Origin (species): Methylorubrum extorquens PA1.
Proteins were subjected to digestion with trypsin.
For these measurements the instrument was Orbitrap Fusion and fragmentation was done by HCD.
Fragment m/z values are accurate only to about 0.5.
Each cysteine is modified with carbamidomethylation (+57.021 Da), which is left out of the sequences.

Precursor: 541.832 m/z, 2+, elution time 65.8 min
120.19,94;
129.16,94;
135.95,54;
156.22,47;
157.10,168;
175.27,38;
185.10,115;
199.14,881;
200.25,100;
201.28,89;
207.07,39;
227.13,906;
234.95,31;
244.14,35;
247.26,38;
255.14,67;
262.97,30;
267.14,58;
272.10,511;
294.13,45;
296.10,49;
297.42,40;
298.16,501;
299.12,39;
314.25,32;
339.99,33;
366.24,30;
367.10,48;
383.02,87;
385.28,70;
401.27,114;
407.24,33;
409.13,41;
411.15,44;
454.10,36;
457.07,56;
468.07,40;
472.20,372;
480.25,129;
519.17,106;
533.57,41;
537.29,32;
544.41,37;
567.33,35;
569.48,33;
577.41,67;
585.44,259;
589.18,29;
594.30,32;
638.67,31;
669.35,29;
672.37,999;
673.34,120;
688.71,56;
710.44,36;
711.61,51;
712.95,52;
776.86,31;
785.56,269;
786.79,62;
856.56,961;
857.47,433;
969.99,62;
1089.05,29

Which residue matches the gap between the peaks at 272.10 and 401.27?
Difference 129.17, in line with glutamate (E) (residue mass 129.04).

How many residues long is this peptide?
Number of residues: 10.

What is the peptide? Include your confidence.
LLALSLAEPR (99%)

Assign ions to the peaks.
175.27 -> y1, 272.10 -> y2, 401.27 -> y3, 472.20 -> y4, 585.44 -> y5, 672.37 -> y6, 785.56 -> y7, 856.56 -> y8, 227.13 -> b2, 298.16 -> b3, 157.10 -> y1-H2O, 255.14 -> y2-NH3, 567.33 -> y5-H2O, 480.25 -> b5-H2O, 199.14 -> a2, 673.34 -> y6 isotope, 857.47 -> y8 isotope

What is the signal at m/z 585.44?
Ion y5 is the peak at m/z 585.44: the last 5 residues (LAEPR), charge 1+.